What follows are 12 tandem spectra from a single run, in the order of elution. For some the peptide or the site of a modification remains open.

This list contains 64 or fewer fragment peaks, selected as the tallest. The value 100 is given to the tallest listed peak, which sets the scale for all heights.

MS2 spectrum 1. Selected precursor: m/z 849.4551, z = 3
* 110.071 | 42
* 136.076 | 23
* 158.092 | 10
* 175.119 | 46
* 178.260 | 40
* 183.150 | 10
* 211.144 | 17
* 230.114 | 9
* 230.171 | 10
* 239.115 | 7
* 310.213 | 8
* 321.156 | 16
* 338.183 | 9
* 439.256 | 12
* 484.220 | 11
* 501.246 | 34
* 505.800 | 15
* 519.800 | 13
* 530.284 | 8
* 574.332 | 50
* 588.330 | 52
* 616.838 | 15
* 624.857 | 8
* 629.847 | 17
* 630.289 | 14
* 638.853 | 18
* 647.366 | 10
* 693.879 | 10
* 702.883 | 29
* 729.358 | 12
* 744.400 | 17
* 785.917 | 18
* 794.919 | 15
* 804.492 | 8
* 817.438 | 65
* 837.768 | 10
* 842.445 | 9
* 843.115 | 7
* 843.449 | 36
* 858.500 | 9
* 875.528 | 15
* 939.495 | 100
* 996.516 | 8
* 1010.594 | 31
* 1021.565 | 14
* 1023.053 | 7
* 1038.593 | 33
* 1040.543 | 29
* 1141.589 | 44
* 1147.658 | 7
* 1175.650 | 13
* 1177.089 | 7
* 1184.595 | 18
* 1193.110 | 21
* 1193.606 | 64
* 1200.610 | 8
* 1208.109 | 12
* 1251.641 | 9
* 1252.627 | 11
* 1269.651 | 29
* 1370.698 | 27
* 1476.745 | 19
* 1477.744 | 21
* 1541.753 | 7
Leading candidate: [TMTpro]-TRLEAYHTQTTPLVEYYR via the M+1 peak
Estimated confidence: 99%
Molecular formula: C109[13C]7H178N28[15N]2O34 | Monoisotopic mass: 2544.3297 Da | Intensity explained: 67%
Fragment annotation: y1 at 175.119, y2 at 338.183, y3 at 501.246, y4 at 630.289, y5 at 729.358, y6 at 842.445, y7 at 939.495, y8 at 1040.543, y9 at 1141.589, y10 at 1269.651, y11 at 1370.698, b4 at 804.492, b5 at 875.528, b6 at 1038.593, b6²⁺ at 519.800, b7 at 1175.650, b7²⁺ at 588.330, b8²⁺ at 638.853, b9²⁺ at 702.883, b15²⁺ at 1023.053, y1-NH3 at 158.092, y2-NH3 at 321.156, y3-NH3 at 484.220, y10-H2O at 1251.641, y10-NH3 at 1252.627, b5-NH3 at 858.500, b6-NH3 at 1021.565, b8-H2O²⁺ at 629.847, b9-H2O²⁺ at 693.879, b10-H2O²⁺ at 744.400, b11-H2O²⁺ at 794.919, a6 at 1010.594, a7 at 1147.658, precursor-H2O³⁺ at 843.115, precursor-NH3³⁺ at 843.449, internal PL-CO at 183.150, internal PL at 211.144, internal TQ at 230.114, internal HT at 239.115, internal PLV at 310.213, internal PLVE at 439.256, Imm-H at 110.071, Imm-Y at 136.076

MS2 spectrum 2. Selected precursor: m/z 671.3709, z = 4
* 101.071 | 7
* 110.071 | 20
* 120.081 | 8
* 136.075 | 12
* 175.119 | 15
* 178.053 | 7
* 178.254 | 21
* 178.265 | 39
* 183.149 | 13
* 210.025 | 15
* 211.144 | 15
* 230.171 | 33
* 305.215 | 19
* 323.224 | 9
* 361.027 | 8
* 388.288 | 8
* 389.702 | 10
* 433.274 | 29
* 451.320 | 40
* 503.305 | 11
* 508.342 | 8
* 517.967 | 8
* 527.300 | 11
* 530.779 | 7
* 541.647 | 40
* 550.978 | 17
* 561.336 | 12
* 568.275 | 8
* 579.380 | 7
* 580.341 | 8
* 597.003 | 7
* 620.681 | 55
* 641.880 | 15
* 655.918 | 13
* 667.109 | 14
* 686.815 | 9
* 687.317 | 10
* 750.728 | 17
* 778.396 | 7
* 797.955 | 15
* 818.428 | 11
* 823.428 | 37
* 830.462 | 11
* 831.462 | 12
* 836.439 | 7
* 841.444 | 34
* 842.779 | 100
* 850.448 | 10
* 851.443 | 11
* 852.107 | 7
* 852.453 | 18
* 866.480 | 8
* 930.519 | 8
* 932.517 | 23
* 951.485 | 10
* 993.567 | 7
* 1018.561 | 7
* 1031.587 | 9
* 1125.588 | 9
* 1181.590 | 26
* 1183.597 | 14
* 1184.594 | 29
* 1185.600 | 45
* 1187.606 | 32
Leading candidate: [TMTpro]-QFQDAGHFDAENIK[TMTpro]K[TMTpro] plus a sodium ion in place of a proton (+21.982 Da), site not determined
Estimated confidence: 90%
Fragment annotation: y1 at 451.320, y6²⁺ at 655.918, y8²⁺ at 797.955, y9²⁺ at 866.480, y10³⁺ at 597.003, y11²⁺ at 930.519, y11³⁺ at 620.681, y14²⁺ at 1125.588, y14³⁺ at 750.728, b1 at 433.274, b2 at 580.341, b4 at 823.428, b6 at 951.485, b9²⁺ at 686.815, precursor-NH3⁴⁺ at 667.109, Imm-Q at 101.071, Imm-H at 110.071, Imm-F at 120.081, tag ion at 305.215, b9²⁺ 13C at 687.317

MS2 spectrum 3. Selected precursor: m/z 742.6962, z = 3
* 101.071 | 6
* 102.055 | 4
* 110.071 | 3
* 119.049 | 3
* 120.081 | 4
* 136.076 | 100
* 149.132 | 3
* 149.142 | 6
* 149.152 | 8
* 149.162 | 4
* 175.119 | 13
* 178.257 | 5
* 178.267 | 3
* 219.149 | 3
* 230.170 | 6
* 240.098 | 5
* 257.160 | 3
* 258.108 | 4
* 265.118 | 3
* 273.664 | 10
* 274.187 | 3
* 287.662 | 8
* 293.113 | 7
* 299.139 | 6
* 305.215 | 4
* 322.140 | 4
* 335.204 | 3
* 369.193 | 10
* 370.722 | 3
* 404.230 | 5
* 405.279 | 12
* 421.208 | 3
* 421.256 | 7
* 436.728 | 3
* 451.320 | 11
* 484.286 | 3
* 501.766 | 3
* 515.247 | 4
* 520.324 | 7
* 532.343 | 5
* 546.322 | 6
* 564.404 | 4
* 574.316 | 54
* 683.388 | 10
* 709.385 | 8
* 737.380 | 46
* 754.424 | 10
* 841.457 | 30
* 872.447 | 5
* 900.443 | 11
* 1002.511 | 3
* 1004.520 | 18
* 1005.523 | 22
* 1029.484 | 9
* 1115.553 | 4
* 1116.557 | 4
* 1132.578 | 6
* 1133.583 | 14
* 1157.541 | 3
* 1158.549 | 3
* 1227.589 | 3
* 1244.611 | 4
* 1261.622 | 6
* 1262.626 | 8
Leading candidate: [TMTpro]-M[Oxidation]GEYYEQYSAYVFVR via the M+1 peak
Estimated confidence: 90%
Molecular formula: C97[13C]7H146N20[15N]2O30S | Monoisotopic mass: 2224.0471 Da | Intensity explained: 71%
Fragment annotation: y1 at 175.119, y2 at 274.187, y3 at 421.256, y4 at 520.324, y5 at 683.388, y6 at 754.424, y7 at 841.457, y8 at 1004.520, y9 at 1132.578, y10 at 1261.622, y2-NH3 at 257.160, y3-NH3 at 404.230, y9-NH3 at 1115.553, b3-CH4SO at 574.316, b4-CH4SO at 737.380, b5-CH4SO at 900.443, b6-CH4SO at 1029.484, b7-CH4SO at 1157.541, internal YSA at 322.140, internal SAYV at 421.208, Imm-Q at 101.071, Imm-E at 102.055, Imm-F at 120.081, Imm-Y at 136.076, tag ion at 305.215, y8 13C at 1005.523, y9-NH3 13C at 1116.557, y9 13C at 1133.583, b7-CH4SO 13C at 1158.549, y10 13C at 1262.626

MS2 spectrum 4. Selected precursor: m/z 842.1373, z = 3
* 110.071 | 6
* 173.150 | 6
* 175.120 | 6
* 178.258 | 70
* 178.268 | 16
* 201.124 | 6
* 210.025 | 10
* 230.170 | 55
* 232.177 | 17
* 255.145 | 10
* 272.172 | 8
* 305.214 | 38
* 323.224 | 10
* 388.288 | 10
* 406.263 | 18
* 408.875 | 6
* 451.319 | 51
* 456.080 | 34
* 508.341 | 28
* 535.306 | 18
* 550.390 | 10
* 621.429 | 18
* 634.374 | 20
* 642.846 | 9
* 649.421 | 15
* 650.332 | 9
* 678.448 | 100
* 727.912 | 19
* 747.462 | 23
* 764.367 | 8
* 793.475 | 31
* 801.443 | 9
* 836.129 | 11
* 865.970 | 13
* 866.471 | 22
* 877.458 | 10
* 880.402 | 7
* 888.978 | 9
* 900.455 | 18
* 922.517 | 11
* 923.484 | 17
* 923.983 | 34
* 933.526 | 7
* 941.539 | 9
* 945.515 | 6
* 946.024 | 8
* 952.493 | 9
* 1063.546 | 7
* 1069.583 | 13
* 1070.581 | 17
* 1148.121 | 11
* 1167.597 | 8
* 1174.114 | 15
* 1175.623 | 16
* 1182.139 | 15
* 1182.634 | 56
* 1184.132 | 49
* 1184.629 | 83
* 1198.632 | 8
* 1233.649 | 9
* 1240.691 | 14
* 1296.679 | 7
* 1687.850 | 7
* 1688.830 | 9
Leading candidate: [TMTpro]-TEVLC[Carbamidomethyl]K[TMTpro]DFEDGIGK[TMTpro] via the M+1 peak
Estimated confidence: 99%
Molecular formula: C93[13C]21H186N20[15N]6O34S | Monoisotopic mass: 2522.3872 Da | Intensity explained: 44%
Fragment annotation: y1 at 451.319, y2 at 508.341, y3 at 621.429, y4 at 678.448, y5 at 793.475, y6 at 922.517, y7 at 1069.583, y10²⁺ at 888.978, y11²⁺ at 945.515, b1 at 406.263, b2 at 535.306, b3 at 634.374, b4 at 747.462, b7²⁺ at 727.912, b8²⁺ at 801.443, b9²⁺ at 865.970, b10²⁺ at 923.484, y8-NH3 at 1167.597, precursor-NH3³⁺ at 836.129, tag ion at 305.214, b9²⁺ 13C at 866.471, b10²⁺ 13C at 923.983, y11²⁺ 13C at 946.024, y7 13C at 1070.581

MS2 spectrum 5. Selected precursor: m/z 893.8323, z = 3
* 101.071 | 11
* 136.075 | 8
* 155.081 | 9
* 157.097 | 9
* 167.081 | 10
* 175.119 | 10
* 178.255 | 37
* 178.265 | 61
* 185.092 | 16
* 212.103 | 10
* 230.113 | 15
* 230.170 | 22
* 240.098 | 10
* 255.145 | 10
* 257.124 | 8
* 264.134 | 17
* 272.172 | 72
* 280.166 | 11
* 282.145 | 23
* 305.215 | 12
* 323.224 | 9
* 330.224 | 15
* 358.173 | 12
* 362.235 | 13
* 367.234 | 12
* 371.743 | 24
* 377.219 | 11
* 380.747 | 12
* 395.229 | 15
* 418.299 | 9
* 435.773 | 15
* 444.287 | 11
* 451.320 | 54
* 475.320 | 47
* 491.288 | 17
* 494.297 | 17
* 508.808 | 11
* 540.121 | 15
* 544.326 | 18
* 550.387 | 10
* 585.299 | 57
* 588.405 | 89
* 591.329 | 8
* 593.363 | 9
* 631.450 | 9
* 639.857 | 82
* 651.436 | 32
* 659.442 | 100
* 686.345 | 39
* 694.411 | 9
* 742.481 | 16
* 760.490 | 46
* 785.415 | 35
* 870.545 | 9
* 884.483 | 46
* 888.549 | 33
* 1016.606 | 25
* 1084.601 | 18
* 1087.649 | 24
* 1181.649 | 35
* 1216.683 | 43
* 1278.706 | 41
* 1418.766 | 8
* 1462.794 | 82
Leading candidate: [TMTpro]-GLLATQQAEPSPPSIVVTPSEPR via the M+1 peak
Estimated confidence: 99%
Molecular formula: C112[13C]7H197N29[15N]2O38 | Monoisotopic mass: 2677.4611 Da | Intensity explained: 72%
Fragment annotation: y1 at 175.119, y2 at 272.172, y5 at 585.299, y6 at 686.345, y7 at 785.415, y8 at 884.483, y10 at 1084.601, y11 at 1181.649, y11²⁺ at 591.329, y12 at 1278.706, y12²⁺ at 639.857, y14 at 1462.794, b1 at 362.235, b2 at 475.320, b3 at 588.405, b4 at 659.442, b5 at 760.490, b6 at 888.549, b7 at 1016.606, b8 at 1087.649, b9 at 1216.683, y2-NH3 at 255.145, b5-H2O at 742.481, b6-H2O at 870.545, a4 at 631.450, internal PS-CO at 157.097, internal PS-H2O at 167.081, internal PS at 185.092, internal TQ-H2O at 212.103, internal TQ at 230.113, internal QQ at 257.124, internal PSP-H2O at 264.134, internal PSP at 282.145, internal TQQ at 358.173, internal PPSI at 395.229, internal PPSIV at 494.297, internal PPSIVV at 593.363, Imm-Q at 101.071, tag ion at 305.215

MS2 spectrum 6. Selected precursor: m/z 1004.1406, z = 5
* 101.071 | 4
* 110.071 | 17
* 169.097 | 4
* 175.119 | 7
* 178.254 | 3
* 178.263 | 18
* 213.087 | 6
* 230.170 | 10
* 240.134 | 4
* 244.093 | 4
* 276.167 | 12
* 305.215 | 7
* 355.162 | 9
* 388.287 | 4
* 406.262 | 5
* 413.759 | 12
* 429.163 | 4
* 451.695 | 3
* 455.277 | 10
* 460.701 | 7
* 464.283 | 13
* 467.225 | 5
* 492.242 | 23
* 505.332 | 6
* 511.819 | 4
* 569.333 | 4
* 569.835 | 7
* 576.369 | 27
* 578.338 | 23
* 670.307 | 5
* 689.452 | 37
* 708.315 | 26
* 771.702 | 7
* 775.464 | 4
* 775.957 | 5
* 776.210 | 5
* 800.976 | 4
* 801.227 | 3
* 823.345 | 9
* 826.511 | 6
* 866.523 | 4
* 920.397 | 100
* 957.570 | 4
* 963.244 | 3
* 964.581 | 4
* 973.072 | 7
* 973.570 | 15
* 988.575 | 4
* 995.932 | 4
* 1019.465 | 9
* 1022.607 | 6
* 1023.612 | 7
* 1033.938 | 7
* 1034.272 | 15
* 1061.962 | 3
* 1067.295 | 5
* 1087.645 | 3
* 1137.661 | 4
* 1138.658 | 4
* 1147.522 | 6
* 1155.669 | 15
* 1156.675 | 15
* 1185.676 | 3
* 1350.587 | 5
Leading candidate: [TMTpro]-TVAIHTLDPEK[TMTpro]LGQGGVQK[TMTpro]VDVPAADLSDQVPDTDSETR via the M+2 peak
Estimated confidence: 30%
Other possibilities: [TMTpro]-TVAIHTLDPEK[TMTpro]LGQGGVQ[Deamidated]K[TMTpro]VDVPAADLSDQVPDTDSETR via the M+1 peak (prob. 25%); [TMTpro]-TVAIHTLDPEK[TMTpro]LGQ[Deamidated]GGVQK[TMTpro]VDVPAADLSDQVPDTDSETR via the M+1 peak (prob. 25%)
Deamidation and a 13C precursor both add about 1 Da.
Fragment annotation, taking the likeliest candidate: y1 at 175.119, y2 at 276.167, y4 at 492.242, y6 at 708.315, y7 at 823.345, y8 at 920.397, y8²⁺ at 460.701, y9 at 1019.465, y10 at 1147.522, b1 at 406.262, b2 at 505.332, b3 at 576.369, b4 at 689.452, b5 at 826.511, b5²⁺ at 413.759, b6²⁺ at 464.283, b8 at 1155.669, b8²⁺ at 578.338, b21³⁺ at 1033.938, y8-H2O²⁺ at 451.695, b6-H2O²⁺ at 455.277, b7-H2O²⁺ at 511.819, b8-H2O at 1137.661, b8-H2O²⁺ at 569.333, internal PA at 169.097, internal DP at 213.087, internal PAA at 240.134, internal DQ at 244.093, internal PAAD at 355.162, internal PDTD at 429.163, internal HTLD at 467.225, internal QK[TMTpro]VD at 775.464, internal PEK[TMTpro]LGQ at 957.570, Imm-Q at 101.071, Imm-H at 110.071, tag ion at 305.215, b8-H2O²⁺ 13C at 569.835, b21³⁺ 13C at 1034.272, b8-H2O 13C at 1138.658, b8 13C at 1156.675

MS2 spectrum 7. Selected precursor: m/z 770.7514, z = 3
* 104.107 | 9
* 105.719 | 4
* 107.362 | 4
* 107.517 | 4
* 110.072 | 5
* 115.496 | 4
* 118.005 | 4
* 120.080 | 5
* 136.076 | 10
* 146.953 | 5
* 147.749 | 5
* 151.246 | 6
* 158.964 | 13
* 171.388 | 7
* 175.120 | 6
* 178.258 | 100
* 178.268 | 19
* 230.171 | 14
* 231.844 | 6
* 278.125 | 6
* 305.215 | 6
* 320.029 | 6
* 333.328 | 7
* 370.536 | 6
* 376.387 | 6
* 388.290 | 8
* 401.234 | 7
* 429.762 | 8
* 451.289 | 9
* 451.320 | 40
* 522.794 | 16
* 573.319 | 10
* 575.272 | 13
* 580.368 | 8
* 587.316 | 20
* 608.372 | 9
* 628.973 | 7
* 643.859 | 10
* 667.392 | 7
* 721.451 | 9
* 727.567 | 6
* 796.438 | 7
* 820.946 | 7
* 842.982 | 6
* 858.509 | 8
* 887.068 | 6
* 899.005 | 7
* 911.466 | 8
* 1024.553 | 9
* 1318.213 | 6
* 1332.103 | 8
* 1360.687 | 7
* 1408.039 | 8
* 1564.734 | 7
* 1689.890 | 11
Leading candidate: [TMTpro]-W[Trp->Kynurenin]IIHADELLDESEK[TMTpro]
Estimated confidence: 90%
Molecular formula: C91[13C]14H166N20[15N]4O33 | Monoisotopic mass: 2309.2400 Da | Intensity explained: 30%
Fragment annotation: y1 at 451.320, y2 at 580.368, y3 at 667.392, y4 at 796.438, y5 at 911.466, y6 at 1024.553, b2 at 608.372, b3 at 721.451, b4 at 858.509, b4²⁺ at 429.762, b6²⁺ at 522.794, b7²⁺ at 587.316, b8²⁺ at 643.859, Imm-H at 110.072, tag ion at 305.215

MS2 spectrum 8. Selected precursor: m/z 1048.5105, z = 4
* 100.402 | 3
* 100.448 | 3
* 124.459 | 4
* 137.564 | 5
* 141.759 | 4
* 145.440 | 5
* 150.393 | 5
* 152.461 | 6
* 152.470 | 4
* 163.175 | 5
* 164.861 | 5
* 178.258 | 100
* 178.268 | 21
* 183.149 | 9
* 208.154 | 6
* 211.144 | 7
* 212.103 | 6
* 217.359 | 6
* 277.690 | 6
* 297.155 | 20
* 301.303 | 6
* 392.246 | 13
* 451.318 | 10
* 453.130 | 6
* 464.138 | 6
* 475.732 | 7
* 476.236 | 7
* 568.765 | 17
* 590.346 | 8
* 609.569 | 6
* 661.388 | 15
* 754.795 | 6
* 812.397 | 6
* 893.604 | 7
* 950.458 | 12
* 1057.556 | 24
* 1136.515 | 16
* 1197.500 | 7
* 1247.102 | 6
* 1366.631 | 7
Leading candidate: [TMTpro]-SPTAC[Carbamidomethyl]EGEMVATEGSLP[Oxidation]AQPIPNTEEDPLSVEDLER via the M+2 peak
Estimated confidence: 15%
Other possibilities: [TMTpro]-SPTAC[Carbamidomethyl]EGEMVATEGSLPAQP[Oxidation]IPNTEEDPLSVEDLER via the M+2 peak (prob. 15%); [TMTpro]-SPTAC[Carbamidomethyl]EGEMVATEGSLPAQPIP[Oxidation]NTEEDPLSVEDLER via the M+2 peak (prob. 15%); [TMTpro]-SPTAC[Carbamidomethyl]EGEM[Oxidation]VATEGSLPAQPIPNTEEDPLSVEDLER via the M+2 peak (prob. 15%)
The doubt is over which residue is modified.
Fragment annotation, taking the likeliest candidate: y9 at 1057.556, b1 at 392.246, b3 at 590.346, b4 at 661.388, b6 at 950.458, b8 at 1136.515, b10 at 1366.631, internal AQP at 297.155

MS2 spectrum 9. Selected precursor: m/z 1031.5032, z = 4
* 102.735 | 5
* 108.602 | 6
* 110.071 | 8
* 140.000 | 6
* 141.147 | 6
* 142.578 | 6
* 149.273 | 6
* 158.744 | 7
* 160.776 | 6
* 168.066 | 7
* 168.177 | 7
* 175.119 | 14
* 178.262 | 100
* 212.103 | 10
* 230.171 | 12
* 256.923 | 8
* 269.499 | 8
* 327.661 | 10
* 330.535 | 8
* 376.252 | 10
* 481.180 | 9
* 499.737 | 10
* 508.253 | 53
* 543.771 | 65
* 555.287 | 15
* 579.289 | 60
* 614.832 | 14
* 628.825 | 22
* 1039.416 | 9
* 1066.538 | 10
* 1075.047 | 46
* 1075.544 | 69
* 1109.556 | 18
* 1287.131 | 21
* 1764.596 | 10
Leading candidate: [TMTpro]-ALC[Carbamidomethyl]NHDAAVMYPN[Deamidated]PDPLETQSGVLDFYGQRPWR
Estimated confidence: 65%
Other possibilities: [TMTpro]-ALC[Carbamidomethyl]NHDAAVMYPNPDPLETQ[Deamidated]SGVLDFYGQRPWR (prob. 15%); [TMTpro]-ALC[Carbamidomethyl]NHDAAVMYPNPDPLETQSGVLDFYGQRPWR via the M+1 peak (prob. 10%)
Deamidation and a 13C precursor both add about 1 Da.
Fragment annotation, taking the likeliest candidate: y1 at 175.119, y8 at 1109.556, y8²⁺ at 555.287, y18²⁺ at 1075.047, y22²⁺ at 1287.131, b1 at 376.252, b6²⁺ at 508.253, b7²⁺ at 543.771, b8²⁺ at 579.289, b9²⁺ at 628.825, y18-NH3²⁺ at 1066.538, b6-NH3²⁺ at 499.737, Imm-H at 110.071, y18²⁺ 13C at 1075.544

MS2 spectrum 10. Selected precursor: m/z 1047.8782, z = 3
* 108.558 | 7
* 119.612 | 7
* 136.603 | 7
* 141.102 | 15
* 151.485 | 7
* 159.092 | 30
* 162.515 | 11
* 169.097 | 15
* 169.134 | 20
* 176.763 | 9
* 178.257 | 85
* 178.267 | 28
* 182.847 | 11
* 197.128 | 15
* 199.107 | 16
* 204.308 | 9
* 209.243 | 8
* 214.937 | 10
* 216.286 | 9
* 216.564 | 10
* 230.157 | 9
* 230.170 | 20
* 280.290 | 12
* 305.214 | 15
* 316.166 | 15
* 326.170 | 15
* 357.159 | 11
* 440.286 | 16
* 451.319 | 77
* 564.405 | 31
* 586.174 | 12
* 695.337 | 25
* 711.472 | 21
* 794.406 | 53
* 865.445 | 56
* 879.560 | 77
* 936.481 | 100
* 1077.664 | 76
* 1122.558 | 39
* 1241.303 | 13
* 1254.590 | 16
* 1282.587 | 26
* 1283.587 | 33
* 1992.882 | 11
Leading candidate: [TMTpro]-TC[Carbamidomethyl]EVAAWC[Carbamidomethyl]PVENDAGVPTPAFLK[TMTpro] via the M+1 peak
Estimated confidence: 98%
Molecular formula: C128[13C]14H220N30[15N]4O41S2 | Monoisotopic mass: 3139.5968 Da | Intensity explained: 73%
Fragment annotation: y1 at 451.319, y2 at 564.405, y3 at 711.472, y5 at 879.560, y5²⁺ at 440.286, y7 at 1077.664, b3 at 695.337, b4 at 794.406, b5 at 865.445, b6 at 936.481, b7 at 1122.558, b8 at 1282.587, a8 at 1254.590, internal PA-CO at 141.102, internal PA at 169.097, internal PV-CO at 169.134, internal PV at 197.128, internal PT at 199.107, internal PAF at 316.166, internal PVE at 326.170, internal C[Carbamidomethyl]PV at 357.159, Imm-W at 159.092, tag ion at 305.214, b8 13C at 1283.587

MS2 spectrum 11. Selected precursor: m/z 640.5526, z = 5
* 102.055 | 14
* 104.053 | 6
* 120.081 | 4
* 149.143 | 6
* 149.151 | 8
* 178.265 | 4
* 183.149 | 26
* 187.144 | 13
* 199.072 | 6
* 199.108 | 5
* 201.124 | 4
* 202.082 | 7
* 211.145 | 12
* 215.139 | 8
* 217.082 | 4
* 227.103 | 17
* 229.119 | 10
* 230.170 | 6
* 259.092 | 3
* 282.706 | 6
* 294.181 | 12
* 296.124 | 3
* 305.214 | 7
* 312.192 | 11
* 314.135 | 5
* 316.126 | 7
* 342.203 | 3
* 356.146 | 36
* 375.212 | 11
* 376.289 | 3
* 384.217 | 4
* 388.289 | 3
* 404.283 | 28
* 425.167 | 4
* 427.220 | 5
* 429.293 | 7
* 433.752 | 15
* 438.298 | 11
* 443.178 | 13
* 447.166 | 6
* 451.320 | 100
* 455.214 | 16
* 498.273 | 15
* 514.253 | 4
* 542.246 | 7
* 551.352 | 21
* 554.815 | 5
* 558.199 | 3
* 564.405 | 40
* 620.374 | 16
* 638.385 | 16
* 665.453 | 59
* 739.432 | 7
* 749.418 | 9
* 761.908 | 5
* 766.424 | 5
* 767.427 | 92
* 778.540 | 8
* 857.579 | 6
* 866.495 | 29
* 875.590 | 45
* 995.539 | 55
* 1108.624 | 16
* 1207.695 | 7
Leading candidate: [TMTpro]-VFSEVELVSNNMQSPEEVPITLK[TMTpro] via the M+1 peak
Estimated confidence: 98%
Molecular formula: C130[13C]14H235N29[15N]4O45S | Monoisotopic mass: 3196.7187 Da | Intensity explained: 88%
Fragment annotation: y1 at 451.320, y2 at 564.405, y2²⁺ at 282.706, y3 at 665.453, y4 at 778.540, y5 at 875.590, y5²⁺ at 438.298, b1 at 404.283, b2 at 551.352, b3 at 638.385, b4 at 767.427, b5 at 866.495, b6 at 995.539, b7 at 1108.624, b8 at 1207.695, y5-H2O at 857.579, y5-H2O²⁺ at 429.293, b3-H2O at 620.374, b4-H2O at 749.418, a1 at 376.289, a4 at 739.432, internal PI-CO at 183.149, internal IT-CO at 187.144, internal SE-H2O at 199.072, internal PE-CO at 199.108, internal EV-CO at 201.124, internal SN at 202.082, internal PI at 211.145, internal IT at 215.139, internal SE at 217.082, internal PE at 227.103, internal EV at 229.119, internal EE at 259.092, internal PIT-H2O at 294.181, internal SPE-H2O at 296.124, internal PIT at 312.192, internal SPE at 314.135, internal SNN at 316.126, internal VEL at 342.203, internal PEE at 356.146, internal SPEE at 443.178, internal SNNM at 447.166, internal PEEV at 455.214, Imm-E at 102.055, Imm-M at 104.053, Imm-F at 120.081, tag ion at 305.214

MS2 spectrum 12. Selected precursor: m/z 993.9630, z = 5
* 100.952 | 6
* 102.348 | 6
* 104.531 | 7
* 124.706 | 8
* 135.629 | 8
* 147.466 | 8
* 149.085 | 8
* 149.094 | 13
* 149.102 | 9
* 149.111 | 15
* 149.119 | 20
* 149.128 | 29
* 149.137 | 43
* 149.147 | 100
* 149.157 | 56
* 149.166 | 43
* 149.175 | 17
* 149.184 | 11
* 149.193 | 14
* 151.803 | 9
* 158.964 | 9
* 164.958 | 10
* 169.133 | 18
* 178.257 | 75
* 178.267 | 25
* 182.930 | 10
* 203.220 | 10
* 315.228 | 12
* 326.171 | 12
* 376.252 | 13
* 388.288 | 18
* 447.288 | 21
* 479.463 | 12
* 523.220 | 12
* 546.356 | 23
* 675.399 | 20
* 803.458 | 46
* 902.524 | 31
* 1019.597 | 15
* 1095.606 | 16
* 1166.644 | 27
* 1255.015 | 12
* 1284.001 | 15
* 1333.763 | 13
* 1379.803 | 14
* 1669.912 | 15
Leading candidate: [TMTpro]-AAVEQVPVEPYK[TMTpro]IPLSQAEVIQEGSDVTLVAWGTQVHVIR via the M+1 peak
Estimated confidence: 55%
Fragment annotation: y9 at 1095.606, y10 at 1166.644, b1 at 376.252, b2 at 447.288, b3 at 546.356, b4 at 675.399, b5 at 803.458, b6 at 902.524, internal PVE at 326.171

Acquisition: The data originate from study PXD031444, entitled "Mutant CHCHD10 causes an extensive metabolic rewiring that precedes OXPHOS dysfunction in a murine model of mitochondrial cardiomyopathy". The biological material was derived from Mus musculus. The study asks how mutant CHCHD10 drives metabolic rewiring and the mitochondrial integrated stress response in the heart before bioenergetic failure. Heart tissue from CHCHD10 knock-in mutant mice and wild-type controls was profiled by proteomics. The sample: material: heart. The protease here was trypsin. MS/MS on Orbitrap Fusion Lumos, fragmentation by HCD.